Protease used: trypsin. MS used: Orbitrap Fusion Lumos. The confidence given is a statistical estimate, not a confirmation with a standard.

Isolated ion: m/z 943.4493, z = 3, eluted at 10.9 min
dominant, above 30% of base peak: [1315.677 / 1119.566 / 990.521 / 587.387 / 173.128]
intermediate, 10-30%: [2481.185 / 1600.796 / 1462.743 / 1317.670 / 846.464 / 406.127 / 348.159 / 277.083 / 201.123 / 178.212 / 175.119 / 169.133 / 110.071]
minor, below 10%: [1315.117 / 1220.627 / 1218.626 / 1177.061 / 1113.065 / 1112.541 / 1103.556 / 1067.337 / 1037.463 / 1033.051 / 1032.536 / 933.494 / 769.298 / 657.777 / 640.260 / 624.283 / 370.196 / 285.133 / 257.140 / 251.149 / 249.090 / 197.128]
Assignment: SIM(ox)EEC(cam)GGVHIHFPVEGSGSDTVVIR [0.90]
Formula: C120H190N34O41S2
Theoretical neutral mass: 2827.3269 Da
Share of listed intensity explained: 79%
Precursor neutral mass: 2827.326 Da
Order not shown by the fragments: S1-I2, E4-H12, G19-D21, T22-I25
Labelled peaks: 175.119 = y1; 587.387 = y5; 846.464 = y8; 933.494 = y9; 990.521 = y10; 1119.566 = y11; 1218.626 = y12; 1315.677 = y13; 1462.743 = y14; 2481.185 = y23; 201.123 = b2; 348.159 = b3; 1103.556 = y21-NH3++; 173.128 = a2; 169.133 = int. PV-CO; 197.128 = int. PV; 249.090 = int. M(ox)E-CO; 251.149 = int. HI; 257.140 = int. HF-CO; 277.083 = int. M(ox)E; 285.133 = int. HF; 406.127 = int. M(ox)EE; 110.071 = imm. H